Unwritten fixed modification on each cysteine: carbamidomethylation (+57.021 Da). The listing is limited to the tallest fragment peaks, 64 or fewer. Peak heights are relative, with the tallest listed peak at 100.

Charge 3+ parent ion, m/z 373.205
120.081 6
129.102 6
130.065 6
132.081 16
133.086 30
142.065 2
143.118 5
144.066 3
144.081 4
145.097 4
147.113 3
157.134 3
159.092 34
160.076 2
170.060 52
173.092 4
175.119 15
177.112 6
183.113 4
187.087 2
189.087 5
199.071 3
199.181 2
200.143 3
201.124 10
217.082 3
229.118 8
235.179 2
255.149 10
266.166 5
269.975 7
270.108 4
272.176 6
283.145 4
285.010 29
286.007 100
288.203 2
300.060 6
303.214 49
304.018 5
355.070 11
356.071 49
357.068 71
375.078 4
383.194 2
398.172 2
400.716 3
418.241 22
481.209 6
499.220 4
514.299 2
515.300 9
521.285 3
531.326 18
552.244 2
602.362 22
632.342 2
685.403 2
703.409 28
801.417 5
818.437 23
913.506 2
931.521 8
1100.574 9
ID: WLDTALDKR
Confidence: firm, 99%
Share of listed intensity explained: 31% | Source protein: Uncharacterized protein (Tb09.211.1270, Q38E28) | Location: 113-121 | Observed mass: 1116.593 Da
Peak annotations: 159.092 = imm W, 175.119 = y(1), 266.166 = y(4)^2, 272.176 = a(2), 303.214 = y(2), 400.716 = y(7)-H2O^2, 418.241 = y(3), 514.299 = y(4)-NH3, 531.326 = y(4), 602.362 = y(5), 685.403 = y(6)-H2O, 703.409 = y(6), 801.417 = y(7)-NH3, 818.437 = y(7), 913.506 = y(8)-H2O, 931.521 = y(8)

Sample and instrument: Biological source: Trypanosoma brucei. Conditions of this sample: material: cells; time: bloodstream form. Protein digestion was performed with trypsin. Instrument of acquisition: Q Exactive. Multiply charged fragments may be listed at their singly charged m/z, since the data were charge-deconvoluted.